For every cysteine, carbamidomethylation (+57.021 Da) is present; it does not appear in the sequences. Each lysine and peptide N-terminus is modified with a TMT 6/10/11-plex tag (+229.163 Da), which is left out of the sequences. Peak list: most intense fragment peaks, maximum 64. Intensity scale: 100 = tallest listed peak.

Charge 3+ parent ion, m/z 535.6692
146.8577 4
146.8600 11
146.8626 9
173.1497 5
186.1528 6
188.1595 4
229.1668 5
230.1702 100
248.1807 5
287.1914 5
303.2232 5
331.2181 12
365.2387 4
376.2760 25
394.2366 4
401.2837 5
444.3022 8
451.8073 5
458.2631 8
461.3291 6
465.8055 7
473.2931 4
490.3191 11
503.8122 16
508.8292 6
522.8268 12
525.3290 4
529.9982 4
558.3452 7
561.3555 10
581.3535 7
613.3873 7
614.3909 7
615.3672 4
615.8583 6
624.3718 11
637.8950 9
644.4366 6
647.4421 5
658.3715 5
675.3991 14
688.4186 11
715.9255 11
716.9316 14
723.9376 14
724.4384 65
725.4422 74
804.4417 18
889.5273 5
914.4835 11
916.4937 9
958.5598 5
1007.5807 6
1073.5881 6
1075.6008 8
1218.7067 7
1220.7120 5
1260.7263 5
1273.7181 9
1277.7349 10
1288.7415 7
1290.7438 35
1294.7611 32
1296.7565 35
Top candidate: TLKENANK
Conf.: confident
Theoretical neutral mass: 1603.9866 Da | Matched intensity: 34% | Cleavages seen: 7 of 7 | Measured neutral mass: 1603.986 Da
Identified fragments: {"whole tag": 230.1702, "a(1)": 303.2232, "b(1)": 331.2181, "y(1)": 376.2760, "b(3)²⁺": 401.2837, "b(2)": 444.3022, "b(4)²⁺": 465.8055, "y(2)-NH3": 473.2931, "y(2)": 490.3191, "b(5)²⁺": 522.8268, "p-NH3³⁺": 529.9982, "b(6)²⁺": 558.3452, "y(3)": 561.3555, "y(6)²⁺": 581.3535, "b(7)²⁺": 615.3672, "b(7)²⁺ isotope": 615.8583, "y(7)²⁺": 637.8950, "y(4)-NH3": 658.3715, "y(4)": 675.3991, "y(5)": 804.4417}

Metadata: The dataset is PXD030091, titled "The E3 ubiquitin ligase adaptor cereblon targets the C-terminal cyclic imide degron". The study's record names Homo sapiens and Bos taurus. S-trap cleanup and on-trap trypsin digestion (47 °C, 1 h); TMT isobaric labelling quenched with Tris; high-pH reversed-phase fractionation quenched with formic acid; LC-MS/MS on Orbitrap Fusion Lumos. The sample: strain: HEK293T; material: cells. Digestion was done with trypsin. Instrument: Orbitrap Fusion Lumos; fragmentation: HCD.